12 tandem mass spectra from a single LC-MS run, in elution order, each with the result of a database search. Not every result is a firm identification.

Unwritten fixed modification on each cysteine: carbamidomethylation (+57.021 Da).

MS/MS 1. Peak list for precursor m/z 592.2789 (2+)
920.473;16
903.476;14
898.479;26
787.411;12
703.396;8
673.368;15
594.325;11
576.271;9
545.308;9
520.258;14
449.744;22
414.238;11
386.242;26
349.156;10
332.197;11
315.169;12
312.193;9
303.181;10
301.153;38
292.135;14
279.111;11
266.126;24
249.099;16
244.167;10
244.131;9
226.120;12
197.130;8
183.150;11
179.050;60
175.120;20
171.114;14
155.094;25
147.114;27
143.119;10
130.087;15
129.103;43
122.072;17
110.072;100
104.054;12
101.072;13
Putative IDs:
1) VDESSSFSTPK, possible
Fragment matches:
ion	m/z
y1-H2O	129.103
y1	147.114
y1-NH3	130.087
y4-H2O	414.238
y2	244.167

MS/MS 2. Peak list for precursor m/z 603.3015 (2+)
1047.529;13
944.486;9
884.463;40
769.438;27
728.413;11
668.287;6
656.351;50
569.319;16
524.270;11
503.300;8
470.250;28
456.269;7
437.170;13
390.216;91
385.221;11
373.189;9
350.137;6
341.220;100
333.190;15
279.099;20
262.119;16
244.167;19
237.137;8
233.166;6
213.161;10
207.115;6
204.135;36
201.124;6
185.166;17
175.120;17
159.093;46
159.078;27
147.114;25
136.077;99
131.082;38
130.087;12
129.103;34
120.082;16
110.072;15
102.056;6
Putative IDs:
1) SAYDLSVHSAR, confident
Mods: none
Molecular formula: C51H80N16O18
Precursor error: +4.0 ppm
Bond coverage: 8 of 10
Order not shown by the fragments: S1-A2, S9-A10
Fragment matches:
ion	m/z
imm(Y)	136.077
y6	656.351
y8	884.463
a2	131.082
y4	470.250
y7	769.438
b2	159.078
internal-YD	279.099
y1	175.120
y5	569.319
y3	333.190
imm(H)	110.072
b4	437.170
y9	1047.529
y9 2+	524.270
y7 2+	385.221
internal-VH	237.137
internal-LS	201.124
internal-AYD	350.137

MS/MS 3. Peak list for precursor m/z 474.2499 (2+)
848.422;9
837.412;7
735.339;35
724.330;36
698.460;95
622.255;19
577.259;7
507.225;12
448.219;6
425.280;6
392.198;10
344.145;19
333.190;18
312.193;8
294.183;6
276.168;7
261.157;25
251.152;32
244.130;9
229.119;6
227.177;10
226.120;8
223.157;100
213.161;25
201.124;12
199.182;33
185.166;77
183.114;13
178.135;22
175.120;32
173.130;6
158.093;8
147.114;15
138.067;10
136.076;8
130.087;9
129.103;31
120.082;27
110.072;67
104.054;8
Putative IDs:
1) VLLDDMNK, confident
Mods: none
Molecular formula: C40H70N10O14S
Precursor error: +6.2 ppm
Bond coverage: 7 of 7
Order not shown by the fragments: none
Fragment matches:
ion	m/z
a2	185.166
y6	735.339
y1-H2O	129.103
b2	213.161
y2	261.157
internal-LDD	344.145
y5	622.255
y1	147.114
y4	507.225
y3	392.198
y1-NH3	130.087
y7	848.422
y2-NH3	244.130
imm(M)	104.054

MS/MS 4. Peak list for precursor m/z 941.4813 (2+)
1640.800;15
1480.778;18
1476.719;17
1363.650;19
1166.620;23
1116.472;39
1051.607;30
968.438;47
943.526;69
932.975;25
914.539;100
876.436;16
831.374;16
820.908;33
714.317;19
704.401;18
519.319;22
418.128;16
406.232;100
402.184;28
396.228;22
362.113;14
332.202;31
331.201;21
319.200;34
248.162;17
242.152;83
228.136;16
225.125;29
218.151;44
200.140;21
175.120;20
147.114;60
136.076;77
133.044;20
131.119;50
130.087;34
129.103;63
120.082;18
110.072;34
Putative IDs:
1) LQCSNLDHPLNAISTAK, confident
Mods: only the fixed ones
Molecular formula: C79H132N24O27S
Precursor error: +3.5 ppm
Bond coverage: 11 of 16
Order not shown by the fragments: L1-Q2, S4-L6, P9-L10, N11-A12
Fragment matches:
ion	m/z
y4	406.232
y9	914.539
b2	242.152
y1-H2O	129.103
y1	147.114
b8	968.438
y2	218.151
y3	319.200
imm(H)	110.072
y1-NH3	130.087
y15 2+	820.908
y10	1051.607
b2-NH3	225.125
b3	402.184
precursor-NH3 2+	932.975
y11	1166.620
internal-PLNA	396.228
y5	519.319
y2-H2O	200.140
imm(C(cam))	133.044
b12	1363.650
y7	704.401
y14	1480.778
b13	1476.719
internal-NL	228.136
b7	831.374
y16-NH3 2+	876.436
y15	1640.800
internal-CSN	362.113

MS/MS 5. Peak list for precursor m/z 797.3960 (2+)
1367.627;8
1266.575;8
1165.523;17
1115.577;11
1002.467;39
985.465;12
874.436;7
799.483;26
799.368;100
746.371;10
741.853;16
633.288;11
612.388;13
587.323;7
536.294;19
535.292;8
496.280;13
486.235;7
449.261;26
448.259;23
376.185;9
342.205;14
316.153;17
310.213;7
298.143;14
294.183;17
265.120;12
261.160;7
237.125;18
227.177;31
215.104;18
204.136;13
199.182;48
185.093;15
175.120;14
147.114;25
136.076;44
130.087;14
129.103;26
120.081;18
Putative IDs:
1) VDTYIQQLEQNDK, confident
Mods: none
Molecular formula: C68H108N18O26
Precursor error: +5.8 ppm
Bond coverage: 8 of 12
Order not shown by the fragments: V1-D2, I5-Q6, E9-Q10, N11-D12
Fragment matches:
ion	m/z
imm(Y)	136.076
y1-H2O	129.103
y1	147.114
b2	215.104
b3	316.153
y1-NH3	130.087
b3-H2O	298.143
y8-NH3	985.465
y5	633.288
y9	1115.577
y6	746.371
y3	376.185
y7	874.436
y4-H2O	486.235

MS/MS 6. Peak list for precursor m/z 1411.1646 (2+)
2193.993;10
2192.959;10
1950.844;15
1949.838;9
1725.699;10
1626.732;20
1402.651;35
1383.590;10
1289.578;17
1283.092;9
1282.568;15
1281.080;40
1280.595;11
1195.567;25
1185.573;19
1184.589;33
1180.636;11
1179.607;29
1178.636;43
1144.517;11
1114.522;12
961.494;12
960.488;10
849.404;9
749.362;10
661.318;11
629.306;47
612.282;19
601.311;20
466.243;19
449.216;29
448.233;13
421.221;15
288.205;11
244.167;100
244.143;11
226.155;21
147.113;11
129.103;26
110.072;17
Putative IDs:
1) QSLHYPKPEDPICIMYTSGSTGDPK, probable
Mods: only the fixed ones
Molecular formula: C123H189N31O41S2
Precursor error: +1.7 ppm
Bond coverage: 7 of 24
Order not shown by the fragments: Q1-H4, P6-D10, P11-Y16, T17-S18, G19-D23
Fragment matches:
ion	m/z
y2	244.167
b5	629.306
b23-NH3 2+	1281.080
precursor-NH3 2+	1402.651
b4-NH3	449.216
y1-H2O	129.103
b10	1195.567
y2-H2O	226.155
y15	1626.732
a5	601.311
b4	466.243
b5-NH3	612.282
b23 2+	1289.578
imm(H)	110.072
y18-NH3	1950.844
b4-H2O	448.233
y7	661.318
b23-H2O 2+	1280.595
y1	147.113
b20-NH3 2+	1144.517
y18-H2O	1949.838
y9	849.404

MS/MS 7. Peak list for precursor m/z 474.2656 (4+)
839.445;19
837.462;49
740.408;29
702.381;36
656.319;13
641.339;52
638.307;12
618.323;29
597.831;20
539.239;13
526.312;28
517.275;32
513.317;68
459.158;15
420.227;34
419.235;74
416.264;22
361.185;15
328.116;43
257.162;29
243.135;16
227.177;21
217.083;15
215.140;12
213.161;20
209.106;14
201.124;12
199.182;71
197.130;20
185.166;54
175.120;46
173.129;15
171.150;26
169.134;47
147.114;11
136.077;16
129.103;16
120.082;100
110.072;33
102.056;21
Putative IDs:
1) LLDTDTSIVVPVDTHIR, probable
Mods: none
Molecular formula: C83H140N22O28
Precursor error: +6.6 ppm
Bond coverage: 6 of 16
Order not shown by the fragments: D3-V10, T14-I16
Fragment matches:
ion	m/z
y7 2+	419.235
a2	199.182
y5	641.339
y7	837.462
y1	175.120
imm(H)	110.072
y6	740.408
y4	526.312
b2	227.177

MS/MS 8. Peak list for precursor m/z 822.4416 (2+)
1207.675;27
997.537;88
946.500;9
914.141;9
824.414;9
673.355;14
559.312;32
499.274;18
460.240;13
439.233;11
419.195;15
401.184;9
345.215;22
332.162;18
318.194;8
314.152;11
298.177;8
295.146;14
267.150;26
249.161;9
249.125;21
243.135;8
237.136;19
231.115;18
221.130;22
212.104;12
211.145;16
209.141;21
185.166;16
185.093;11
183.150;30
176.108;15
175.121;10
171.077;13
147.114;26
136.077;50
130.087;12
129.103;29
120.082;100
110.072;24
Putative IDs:
1) FTTSPIPNLNPDSLK, probable
Mods: none
Molecular formula: C74H118N18O24
Precursor error: +7.3 ppm
Bond coverage: 6 of 14
Order not shown by the fragments: F1-T2, T3-S4, P5-I6, P7-L9, P11-L14
Fragment matches:
ion	m/z
imm(F)	120.082
y9	997.537
y5	559.312
internal-PI-CO	183.150
y1-H2O	129.103
y11	1207.675
y1	147.114
a2	221.130
b2	249.125
b2-H2O	231.115
y9 2+	499.274
b3-H2O	332.162
internal-PI	211.145
b4-H2O	419.195
y6	673.355
y1-NH3	130.087
internal-PN	212.104
internal-PNLN	439.233
internal-SP	185.093
internal-SPI	298.177

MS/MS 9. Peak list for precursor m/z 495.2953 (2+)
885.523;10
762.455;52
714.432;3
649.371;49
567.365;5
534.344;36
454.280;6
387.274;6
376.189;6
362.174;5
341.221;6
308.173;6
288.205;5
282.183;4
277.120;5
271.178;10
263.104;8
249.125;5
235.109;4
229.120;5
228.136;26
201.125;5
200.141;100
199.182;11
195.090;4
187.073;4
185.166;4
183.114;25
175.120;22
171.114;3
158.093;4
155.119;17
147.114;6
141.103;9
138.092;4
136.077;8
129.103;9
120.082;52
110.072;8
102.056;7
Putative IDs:
1) NLIDFVIR, confident
Mods: none
Molecular formula: C46H76N12O12
Precursor error: +5.5 ppm
Bond coverage: 6 of 7
Order not shown by the fragments: N1-L2
Fragment matches:
ion	m/z
a2	200.141
y6	762.455
imm(F)	120.082
y5	649.371
y4	534.344
b2	228.136
y1	175.120
y2-NH3	271.178
internal-DF	263.104
b3	341.221
internal-IDF	376.189
y3	387.274
y2	288.205
internal-ID-CO	201.125
internal-ID	229.120
internal-DFV	362.174
y1-NH3	158.093
internal-DF-CO	235.109

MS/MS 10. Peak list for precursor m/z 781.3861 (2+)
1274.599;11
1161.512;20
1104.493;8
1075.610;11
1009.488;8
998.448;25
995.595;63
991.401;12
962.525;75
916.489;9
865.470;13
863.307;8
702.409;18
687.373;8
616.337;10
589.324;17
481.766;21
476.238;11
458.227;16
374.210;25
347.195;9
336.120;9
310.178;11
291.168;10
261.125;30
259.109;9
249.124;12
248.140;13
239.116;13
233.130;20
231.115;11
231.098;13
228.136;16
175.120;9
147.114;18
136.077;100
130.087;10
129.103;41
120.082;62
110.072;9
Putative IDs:
1) EFGFFNEVTSISGK, possible
Fragment matches:
ion	m/z
imm(F)	120.082
y1-H2O	129.103
y1	147.114
a2	249.124
y3	291.168
y1-NH3	130.087
b2-H2O	259.109
y9-H2O	916.489

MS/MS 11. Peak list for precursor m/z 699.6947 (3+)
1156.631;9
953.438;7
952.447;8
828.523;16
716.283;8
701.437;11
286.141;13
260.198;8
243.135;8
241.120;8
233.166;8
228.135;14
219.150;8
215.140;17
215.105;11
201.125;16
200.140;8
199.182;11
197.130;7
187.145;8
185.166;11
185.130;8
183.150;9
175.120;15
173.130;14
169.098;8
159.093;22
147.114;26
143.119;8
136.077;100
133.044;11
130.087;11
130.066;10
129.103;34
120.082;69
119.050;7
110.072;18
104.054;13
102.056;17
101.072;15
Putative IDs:
1) NEKNDDYNYILNVLELK, probable
Mods: none
Molecular formula: C93H145N23O32
Precursor error: +9.4 ppm
Bond coverage: 4 of 16
Order not shown by the fragments: N1-D6, Y7-I10, L11-E15
Fragment matches:
ion	m/z
imm(Y)	136.077
y1-H2O	129.103
y1	147.114
imm(E)	102.056
y7	828.523
y1-NH3	130.087
y2	260.198
b6	716.283

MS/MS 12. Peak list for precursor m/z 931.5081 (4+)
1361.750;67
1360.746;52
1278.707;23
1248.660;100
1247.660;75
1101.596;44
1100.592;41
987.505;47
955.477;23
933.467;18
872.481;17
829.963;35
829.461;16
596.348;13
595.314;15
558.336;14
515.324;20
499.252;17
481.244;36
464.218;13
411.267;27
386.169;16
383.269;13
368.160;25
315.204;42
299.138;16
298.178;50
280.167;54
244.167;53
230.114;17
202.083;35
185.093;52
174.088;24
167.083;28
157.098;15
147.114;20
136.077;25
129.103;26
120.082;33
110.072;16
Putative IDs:
1) [Acetyl]-STEIKPQELVPSTASQNLLNDKWDVVLSNTLIK, possible
Fragment matches:
ion	m/z
b11-NH3 iso1	1248.660
b11-NH3	1247.660
y19 2+	1100.592
y1-H2O	129.103
b8	955.477
y23 2+	1278.707
y1	147.114
Probably co-isolated: NSPSIIFIDEIDSIAPK (2+), giving b2 202.083, y2 244.167, y3 315.204, b4 386.169, b5 499.252, b8 872.481, y9 987.505

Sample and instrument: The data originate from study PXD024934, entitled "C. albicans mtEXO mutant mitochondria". Sample from Candida albicans. The sample: material: isolated mitochondria; extract: FASP trypsin digest. Proteolytic enzyme: trypsin. Fragmentation: HCD; instrument: LTQ Orbitrap Elite.